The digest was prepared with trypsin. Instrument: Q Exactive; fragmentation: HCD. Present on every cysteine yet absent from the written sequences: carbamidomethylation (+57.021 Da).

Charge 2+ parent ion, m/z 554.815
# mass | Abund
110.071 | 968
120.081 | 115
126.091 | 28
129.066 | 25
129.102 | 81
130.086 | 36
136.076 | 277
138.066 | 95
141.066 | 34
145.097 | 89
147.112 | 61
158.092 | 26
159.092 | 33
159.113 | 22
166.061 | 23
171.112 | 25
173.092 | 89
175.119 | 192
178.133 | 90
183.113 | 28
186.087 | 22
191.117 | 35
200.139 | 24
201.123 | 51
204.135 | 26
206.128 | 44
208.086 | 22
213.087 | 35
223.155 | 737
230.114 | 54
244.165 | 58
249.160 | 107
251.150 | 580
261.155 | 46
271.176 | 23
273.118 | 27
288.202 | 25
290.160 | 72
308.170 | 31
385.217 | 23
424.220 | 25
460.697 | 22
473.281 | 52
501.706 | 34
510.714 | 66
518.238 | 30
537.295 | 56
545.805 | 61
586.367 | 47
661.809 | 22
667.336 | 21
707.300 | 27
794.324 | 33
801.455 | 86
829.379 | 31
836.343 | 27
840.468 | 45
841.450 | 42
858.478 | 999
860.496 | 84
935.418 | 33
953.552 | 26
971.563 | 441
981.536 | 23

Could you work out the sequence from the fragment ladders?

Since the precursor at m/z 554.815 has charge 2+, its neutral mass is 1107.615 Da.

The y-ion series, read from the C-terminus, with a start of 19.018 (water plus a proton):
y1 175.119: +156.101 = R
y2 288.202: +113.083 = L/I
y4 473.281: +185.079 = a mass that would fit A + N, or G + Q
y5 586.367: +113.086 = L/I
y7 801.455: +215.088 = a mass that would fit N + T, or Q + S
y8 858.478: +57.023 = G
y9 971.563: +113.085 = L/I
Between the last y ion and the whole peptide (MH+): 137.06 = H

b ladder, read from the N-terminal end, beginning with a proton (1.007):
b2 251.150: +250.143 = a mass that would fit H + L/I
b3 308.170: +57.020 = G

Sequence with mass gaps: HLG(215.088 Da)L(185.079 Da)LR. Leu and Ile weigh the same, so both are written L.

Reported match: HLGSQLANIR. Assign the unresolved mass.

215.088 = SQ (calculated 215.091)
185.079 = AN (calculated 185.080)
The whole peptide comes to 1107.615 Da, against 1107.615 measured.

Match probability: 0.99
Assigned peaks: y1 at 175.119 | y2 at 288.202 | y4 at 473.281 | y5 at 586.367 | y7 at 801.455 | y8 at 858.478 | y9 at 971.563 | b2 at 251.150 | b3 at 308.170 | y1-NH3 at 158.092 | y2-NH3 at 271.176 | y3-NH3 at 385.217 | y8-H2O at 840.468 | y8-NH3 at 841.450 | y9-H2O at 953.552 | b3-H2O at 290.160 | a2 at 223.155 | prec-H2O^2 at 545.805 | LG internal at 171.112 | AN internal at 186.087 | GSQ internal at 273.118 | imm H at 110.071